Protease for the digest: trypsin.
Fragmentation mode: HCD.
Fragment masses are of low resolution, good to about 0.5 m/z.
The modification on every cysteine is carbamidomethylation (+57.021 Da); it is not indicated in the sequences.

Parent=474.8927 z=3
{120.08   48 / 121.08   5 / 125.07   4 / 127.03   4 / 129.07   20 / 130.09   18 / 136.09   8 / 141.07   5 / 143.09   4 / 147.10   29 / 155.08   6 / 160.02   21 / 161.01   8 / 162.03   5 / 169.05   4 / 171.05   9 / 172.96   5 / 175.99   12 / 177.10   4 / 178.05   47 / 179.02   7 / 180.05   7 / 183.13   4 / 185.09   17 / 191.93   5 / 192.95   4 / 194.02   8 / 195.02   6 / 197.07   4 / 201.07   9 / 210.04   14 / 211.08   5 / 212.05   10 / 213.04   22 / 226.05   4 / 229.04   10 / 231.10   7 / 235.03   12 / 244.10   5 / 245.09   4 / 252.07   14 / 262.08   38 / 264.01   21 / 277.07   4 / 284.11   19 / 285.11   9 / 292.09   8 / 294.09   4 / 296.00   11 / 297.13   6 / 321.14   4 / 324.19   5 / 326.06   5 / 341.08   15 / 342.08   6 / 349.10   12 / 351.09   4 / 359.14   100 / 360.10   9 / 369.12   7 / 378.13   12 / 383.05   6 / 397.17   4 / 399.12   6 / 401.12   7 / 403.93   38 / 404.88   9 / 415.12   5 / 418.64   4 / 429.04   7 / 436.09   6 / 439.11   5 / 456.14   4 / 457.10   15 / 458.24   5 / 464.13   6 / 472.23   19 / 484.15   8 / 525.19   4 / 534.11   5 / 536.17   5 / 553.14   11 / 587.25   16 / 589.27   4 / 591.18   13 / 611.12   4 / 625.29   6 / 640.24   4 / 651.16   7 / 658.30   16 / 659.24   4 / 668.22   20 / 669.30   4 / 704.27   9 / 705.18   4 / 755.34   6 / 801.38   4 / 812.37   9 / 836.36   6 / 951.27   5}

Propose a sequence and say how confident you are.
DPNHFGPADLPDK [confident]

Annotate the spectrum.
147.10 y1, 262.08 y2, 359.14 y3, 472.23 y4, 587.25 y5, 658.30 y6, 755.34 y7, 378.13 y7++, 812.37 y8, 213.04 b2, 464.13 b4, 611.12 b5, 668.22 b6, 836.36 b8, 418.64 b8++, 951.27 b9, 129.07 y1-H2O, 244.10 y2-H2O, 185.09 a2, 120.08 imm. F, 360.10 y3 isotope, 659.24 y6 isotope, 669.30 b6 isotope

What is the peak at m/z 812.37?
You are looking at y8 at m/z 812.37, which corresponds to the last 8 residues (GPADLPDK), charge 1+.

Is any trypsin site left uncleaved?
Missed sites: 0.

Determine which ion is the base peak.
The ion at m/z 359.14 is y3, corresponding to the last 3 residues (PDK), charge 1+.

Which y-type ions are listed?
y1, y2, y3, y4, y5, y6, y7 and y8.